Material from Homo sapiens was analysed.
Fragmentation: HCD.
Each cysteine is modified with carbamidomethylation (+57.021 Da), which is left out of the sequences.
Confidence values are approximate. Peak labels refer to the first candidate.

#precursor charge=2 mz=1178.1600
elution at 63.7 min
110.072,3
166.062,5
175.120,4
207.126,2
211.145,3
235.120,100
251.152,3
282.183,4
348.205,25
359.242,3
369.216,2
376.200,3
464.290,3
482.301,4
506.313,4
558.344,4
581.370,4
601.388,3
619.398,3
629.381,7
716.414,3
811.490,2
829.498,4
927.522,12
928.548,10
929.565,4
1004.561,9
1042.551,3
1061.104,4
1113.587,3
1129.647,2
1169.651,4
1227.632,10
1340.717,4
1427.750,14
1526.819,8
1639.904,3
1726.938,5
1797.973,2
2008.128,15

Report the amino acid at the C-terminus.
Residue: arginine (R).

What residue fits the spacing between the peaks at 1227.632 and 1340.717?
Spacing 113.085 -> leucine or isoleucine (L/I), residue mass 113.084.

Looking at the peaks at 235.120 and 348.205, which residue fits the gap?
Observed difference: 113.085. Matching residue: leucine or isoleucine (L/I). Residue mass: 113.084.

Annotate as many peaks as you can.
175.120 (y1), 359.242 (y3), 506.313 (y4), 619.398 (y5), 927.522 (y8), 1042.551 (y9), 1113.587 (y10), 1227.632 (y11), 1340.717 (y12), 1427.750 (y13), 1526.819 (y14), 1639.904 (y15), 1726.938 (y16), 1797.973 (y17), 2008.128 (y19), 1004.561 (y19++), 1061.104 (y20++), 235.120 (b2), 348.205 (b3), 558.344 (b5), 629.381 (b6), 716.414 (b7), 829.498 (b8), 811.490 (b8-H2O), 207.126 (a2), 601.388 (a6), 1169.651 (prec-NH3++), 211.145 (int(LP)), 251.152 (int(HL)), 282.183 (int(PLA)), 369.216 (int(PLAS)), 482.301 (int(PLASL)), 581.370 (int(PLASLV)), 110.072 (imm(H))

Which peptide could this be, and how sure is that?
{"PHLPLASLVSINADNGHLFALR": "almost certain, 99%"}

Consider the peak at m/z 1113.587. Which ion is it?
m/z 1113.587 represents y10, namely the last 10 residues (ADNGHLFALR), charge 1+.